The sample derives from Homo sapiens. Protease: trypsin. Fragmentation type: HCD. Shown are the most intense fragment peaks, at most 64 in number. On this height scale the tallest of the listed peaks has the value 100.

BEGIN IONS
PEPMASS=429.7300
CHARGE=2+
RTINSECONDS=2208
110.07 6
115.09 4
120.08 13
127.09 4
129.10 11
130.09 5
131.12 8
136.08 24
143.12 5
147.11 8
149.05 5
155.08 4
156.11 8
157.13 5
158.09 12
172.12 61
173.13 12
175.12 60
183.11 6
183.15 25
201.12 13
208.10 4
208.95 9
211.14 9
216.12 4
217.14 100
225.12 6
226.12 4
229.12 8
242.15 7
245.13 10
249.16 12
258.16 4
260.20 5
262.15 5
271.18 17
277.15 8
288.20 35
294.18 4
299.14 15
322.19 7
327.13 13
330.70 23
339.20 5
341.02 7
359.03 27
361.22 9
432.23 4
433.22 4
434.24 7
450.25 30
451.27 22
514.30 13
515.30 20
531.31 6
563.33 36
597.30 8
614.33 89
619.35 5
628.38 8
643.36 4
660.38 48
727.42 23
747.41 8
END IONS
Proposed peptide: MLYYLR
Estimated confidence: high
PTMs: none | Chemical formula: C41H63N9O9S | Precursor mass error: -1.7 ppm | Explained intensity: 46% | Bonds covered: 5 of 5 | Residues the ladder does not order: none
Ions assigned: [(136.08, "Imm-Y"), (158.09, "y1-NH3"), (175.12, "y1"), (217.14, "a2"), (245.13, "b2"), (249.16, "int LY-CO"), (271.18, "y2-NH3"), (277.15, "int LY"), (288.20, "y2"), (299.14, "int YY-CO"), (327.13, "int YY"), (434.24, "y3-NH3"), (451.27, "y3"), (597.30, "y4-NH3"), (614.33, "y4"), (727.42, "y5")]